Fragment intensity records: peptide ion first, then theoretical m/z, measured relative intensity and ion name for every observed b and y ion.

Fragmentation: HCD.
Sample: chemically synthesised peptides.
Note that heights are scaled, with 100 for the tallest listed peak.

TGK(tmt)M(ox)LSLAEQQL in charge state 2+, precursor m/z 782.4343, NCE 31
132.102 11 y1
260.160 50 y2
388.219 19 y3
432.247 24 b6++
488.789 31 b7++
516.334 38 b3
524.307 38 b8++
588.828 50 b9++
652.858 62 b10++
663.370 33 b4
716.887 42 b11++
776.454 100 b5
863.486 66 b6
976.570 89 b7
1047.607 81 b8
1176.650 84 b9
1304.708 53 b10

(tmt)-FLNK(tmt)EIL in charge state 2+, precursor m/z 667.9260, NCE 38
377.239 38 b1
481.315 14 b4++
490.323 18 b2
545.837 100 b5++
602.379 39 b6++
604.366 12 b3
731.486 8 y4
845.529 12 y5
958.613 15 y6

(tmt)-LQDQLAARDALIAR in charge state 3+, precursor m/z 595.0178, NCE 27
175.119 57 y1
246.156 5 y2
343.254 11 b1
359.240 5 y3
471.313 5 b2
472.324 5 y4
478.785 3 y9++
535.327 3 y10++
543.361 22 y5
563.333 8 b8++
586.340 65 b3
599.357 100 y11++
620.846 27 b9++
656.365 8 b10++
656.870 8 y12++
658.388 11 y6
712.907 19 b11++
714.398 16 b4
720.900 8 y13++
769.449 16 b12++
804.967 19 b13++
827.482 3 b5

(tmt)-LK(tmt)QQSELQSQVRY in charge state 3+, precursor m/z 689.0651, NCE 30
182.081 13 y1
338.182 13 y2
343.254 22 b1
350.760 26 b2++
414.789 35 b3++
437.251 9 y3
478.818 61 b4++
522.334 26 b5++
565.309 9 y4
586.856 100 b6++
643.398 52 b7++
652.341 30 y5
707.427 61 b8++
750.943 22 b9++
780.400 30 y6
814.972 22 b10++
861.970 13 y12++
864.506 13 b11++
893.484 22 y7
1109.559 13 y9
1237.617 9 y10

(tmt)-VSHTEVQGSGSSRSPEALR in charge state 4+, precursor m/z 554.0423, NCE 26
175.119 10 y1
277.168 13 b3++
327.692 23 b4++
359.240 6 y3
392.214 58 b5++
416.271 6 b2
441.748 23 b6++
505.777 19 b7++
530.281 6 y10++
534.288 3 b8++
553.330 26 b3
573.797 13 y11++
585.336 3 y5
602.307 84 y12++
618.976 3 b16+++
642.655 3 b17+++
654.377 6 b4
666.337 100 y13++
672.367 6 y6
715.871 81 y14++
780.392 42 y15++
783.420 6 b5
830.916 16 y16++
882.488 6 b6

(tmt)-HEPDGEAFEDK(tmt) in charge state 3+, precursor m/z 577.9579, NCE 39
184.118 1 b1++
246.155 4 y2++
248.639 6 b2++
297.166 15 b3++
354.679 33 b4++
367.229 45 b1
376.276 82 y1
383.190 46 b5++
447.711 71 b6++
483.230 29 b7++
491.303 88 y2
496.272 100 b2
593.324 2 b3
620.345 85 y3
708.351 19 b4
765.373 17 b5
767.414 37 y4
838.451 13 y5
894.415 28 b6
965.453 17 b7
967.493 2 y6
1024.515 1 y7
1112.521 1 b8

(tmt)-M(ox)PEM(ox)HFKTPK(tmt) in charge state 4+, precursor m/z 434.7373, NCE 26
237.168 100 y2++
287.692 10 y3++
329.538 9 y6+++
376.276 46 y1
377.206 28 b1
378.549 15 y7+++
421.874 17 b8+++
425.273 8 y5++
444.201 8 b5++
454.225 5 b9+++
473.328 90 y2
493.803 23 y6++
567.321 10 y7++
574.376 7 y3
581.783 45 b7++
603.301 11 b3
632.307 9 b8++
680.368 4 y9++
702.471 3 y4
750.336 3 b4

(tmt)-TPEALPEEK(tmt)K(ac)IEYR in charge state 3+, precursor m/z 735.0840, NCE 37
175.119 30 y1
331.218 100 b1
338.182 86 y2
467.225 10 y3
554.340 16 y6++
557.313 30 b3
580.309 8 y4
618.861 17 y7++
628.350 55 b4
727.419 9 b9++
731.909 59 y9++
741.434 40 b5
750.414 7 y5
788.451 11 y10++
812.472 17 b10++
823.969 16 y11++
869.014 9 b11++
888.491 6 y12++
933.535 19 b12++
937.017 73 y13++
967.530 5 b7
1015.067 7 b13++
1096.572 3 b8
1107.672 7 y6
1236.715 4 y7
1365.758 4 y8
1462.810 31 y9